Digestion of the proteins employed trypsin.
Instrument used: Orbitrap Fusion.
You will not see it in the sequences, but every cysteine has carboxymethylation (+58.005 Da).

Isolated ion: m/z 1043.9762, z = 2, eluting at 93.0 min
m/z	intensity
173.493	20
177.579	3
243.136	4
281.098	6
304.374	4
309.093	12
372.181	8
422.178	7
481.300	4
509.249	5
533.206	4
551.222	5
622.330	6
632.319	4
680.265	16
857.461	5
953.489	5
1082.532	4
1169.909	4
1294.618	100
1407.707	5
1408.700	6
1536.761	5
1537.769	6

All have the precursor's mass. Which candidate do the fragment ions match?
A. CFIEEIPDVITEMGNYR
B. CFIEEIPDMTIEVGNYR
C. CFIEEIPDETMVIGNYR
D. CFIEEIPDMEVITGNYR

It's C: CFIEEIPDETMVIGNYR. b and y ion matches: 9 for A, 9 for B, 11 for C and 9 for D.

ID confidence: 99%
Fragment ions: IE internal 243.14 | a2 281.10 | b2 309.09 | IEE internal 372.18 | b3 422.18 | y4 509.25 | b4-H2O 533.21 | b4 551.22 | y5 622.33 | b5 680.27 | y8 953.49 | y9 1082.53 | y11 1294.62 | y12 1407.71 | y12 iso1 1408.70 | y13 1536.76 | y13 iso1 1537.77